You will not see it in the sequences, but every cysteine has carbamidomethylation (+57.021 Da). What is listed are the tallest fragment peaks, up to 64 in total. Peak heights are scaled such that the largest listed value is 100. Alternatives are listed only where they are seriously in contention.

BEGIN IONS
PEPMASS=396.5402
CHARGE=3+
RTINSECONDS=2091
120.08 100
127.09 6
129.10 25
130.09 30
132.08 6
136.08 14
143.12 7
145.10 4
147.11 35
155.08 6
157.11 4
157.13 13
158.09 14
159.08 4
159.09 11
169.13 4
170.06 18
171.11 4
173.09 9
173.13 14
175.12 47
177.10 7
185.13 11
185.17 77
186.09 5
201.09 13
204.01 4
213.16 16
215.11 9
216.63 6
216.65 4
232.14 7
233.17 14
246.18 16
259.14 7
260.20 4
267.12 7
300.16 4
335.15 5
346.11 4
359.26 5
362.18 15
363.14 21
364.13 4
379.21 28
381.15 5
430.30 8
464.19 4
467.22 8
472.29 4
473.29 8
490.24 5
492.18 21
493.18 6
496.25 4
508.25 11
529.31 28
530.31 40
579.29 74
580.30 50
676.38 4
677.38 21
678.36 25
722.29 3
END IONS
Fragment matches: 147.11: y1 +K | 246.18: y2 +V | 359.26: y3 +L | 430.30: y4 +A | 381.15: b3 +ENH | 129.10: y1-H2O | 130.09: y1-NH3 | 363.14: b3-H2O | 492.18: b4-H2O | 120.08: imm. F
Ranking: {"ENHEFTALVK": "high"}
Theoretical neutral mass: 1186.5982 Da
Matched intensity: 27%
From protein: Xaa-Pro dipeptidase (pepQ, B4EWE3)
Organism: Proteus mirabilis
Precursor neutral mass: 1186.599 Da

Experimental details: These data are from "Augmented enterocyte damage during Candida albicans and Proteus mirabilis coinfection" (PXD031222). Species in the dataset: Candida albicans and Proteus mirabilis HI4320. Pellets were bead-beaten in SDS lysis buffer; supernatants were concentrated on C4 SPE. Proteins were reduced, alkylated, acetone-precipitated and digested with trypsin/LysC. Nano-LC on a 50 cm C18 column, positive ESI, Q Exactive HF data-dependent Top15 HCD, label-free. The digestion used trypsin. Data acquired on Q Exactive HF.